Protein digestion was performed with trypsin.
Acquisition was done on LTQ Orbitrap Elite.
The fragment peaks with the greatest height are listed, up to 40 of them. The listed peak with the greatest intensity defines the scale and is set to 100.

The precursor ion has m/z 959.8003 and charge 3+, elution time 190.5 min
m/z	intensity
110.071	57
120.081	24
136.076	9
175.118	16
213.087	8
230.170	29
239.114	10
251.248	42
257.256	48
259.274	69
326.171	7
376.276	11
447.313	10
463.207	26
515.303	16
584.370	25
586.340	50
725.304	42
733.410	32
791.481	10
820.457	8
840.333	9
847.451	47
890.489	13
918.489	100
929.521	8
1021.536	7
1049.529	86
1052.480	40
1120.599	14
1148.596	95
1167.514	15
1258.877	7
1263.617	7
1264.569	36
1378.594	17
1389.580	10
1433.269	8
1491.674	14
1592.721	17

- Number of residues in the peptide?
  23 residues long.

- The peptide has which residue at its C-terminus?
  R (arginine).

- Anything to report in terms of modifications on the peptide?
  Affirmative: a TMT 6/10/11-plex tag on the N-terminus and carbamidomethylation on C22.

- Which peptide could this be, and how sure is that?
  [TMT6plex]-DGLAFNAMVHTINPDLVDFDQC[Carbamidomethyl]R [0.99]

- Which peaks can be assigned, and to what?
  imm. H = 110.071 | imm. F = 120.081 | y_1 = 175.118 | int(PD) = 213.087 | intact tag = 230.170 | int(HT) = 239.114 | int(PDL) = 326.171 | y_3 = 463.207 | b_3 = 515.303 | b_4 = 586.340 | y_5 = 725.304 | b_5 = 733.410 | y_6 = 840.333 | b_6 = 847.451 | a_7 = 890.489 | b_7 = 918.489 | a_8 = 1021.536 | b_8 = 1049.529 | y_8 = 1052.480 | a_9 = 1120.599 | b_9 = 1148.596 | y_9 = 1167.514 | b_21-NH3++ = 1263.617 | y_10 = 1264.569 | y_11 = 1378.594 | y_12 = 1491.674 | y_13 = 1592.721

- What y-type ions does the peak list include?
  y1, y3, y5, y6, y8, y9, y10, y11, y12 and y13.